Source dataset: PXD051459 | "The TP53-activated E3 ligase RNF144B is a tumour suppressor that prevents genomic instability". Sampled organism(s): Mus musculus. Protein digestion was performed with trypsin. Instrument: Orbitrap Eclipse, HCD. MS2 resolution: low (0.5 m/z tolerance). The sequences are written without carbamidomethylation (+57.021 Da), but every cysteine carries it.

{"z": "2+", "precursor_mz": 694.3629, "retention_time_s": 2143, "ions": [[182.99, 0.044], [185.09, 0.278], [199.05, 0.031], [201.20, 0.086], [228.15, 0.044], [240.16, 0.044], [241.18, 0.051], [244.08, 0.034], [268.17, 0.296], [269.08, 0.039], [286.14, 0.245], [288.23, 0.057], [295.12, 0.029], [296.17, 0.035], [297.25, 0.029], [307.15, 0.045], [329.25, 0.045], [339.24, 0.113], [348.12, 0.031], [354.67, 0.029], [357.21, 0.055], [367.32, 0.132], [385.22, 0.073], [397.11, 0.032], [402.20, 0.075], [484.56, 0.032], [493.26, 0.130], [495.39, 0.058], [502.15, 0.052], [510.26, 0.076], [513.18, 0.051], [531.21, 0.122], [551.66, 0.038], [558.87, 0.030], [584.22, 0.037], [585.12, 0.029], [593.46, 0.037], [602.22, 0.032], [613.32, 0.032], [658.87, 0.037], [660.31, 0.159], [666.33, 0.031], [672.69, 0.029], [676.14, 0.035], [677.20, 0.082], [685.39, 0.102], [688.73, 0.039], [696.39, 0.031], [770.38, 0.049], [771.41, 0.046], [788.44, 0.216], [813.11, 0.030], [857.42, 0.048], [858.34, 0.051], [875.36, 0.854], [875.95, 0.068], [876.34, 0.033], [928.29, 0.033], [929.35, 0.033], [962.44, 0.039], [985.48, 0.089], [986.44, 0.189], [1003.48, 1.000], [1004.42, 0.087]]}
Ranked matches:
  ALTVQSQEENLR (prob. 99%)
Modified residues: none | Formula: C57H98N18O22 | Precursor error: +0.7 ppm | Cleavages seen: 9 of 11 | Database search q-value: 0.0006 | Neutral mass: 1386.711 Da | Order taken from the database: A1-L2, L11-R12
Ion assignments: b(2) at 185.09, b(3)-H2O at 268.17, b(3) at 286.14, y(2) at 288.23, a(4) at 357.21, b(4)-H2O at 367.32, y(3) at 402.20, y(8)-H2O^2 at 493.26, y(4) at 531.21, y(5) at 660.31, precursor-H2O^2 at 685.39, y(6)-H2O at 770.38, y(6) at 788.44, y(7)-NH3 at 858.34, y(7) at 875.36, y(8)-H2O at 985.48, b(9) at 986.44, y(8) at 1003.48, y(8) 13C at 1004.42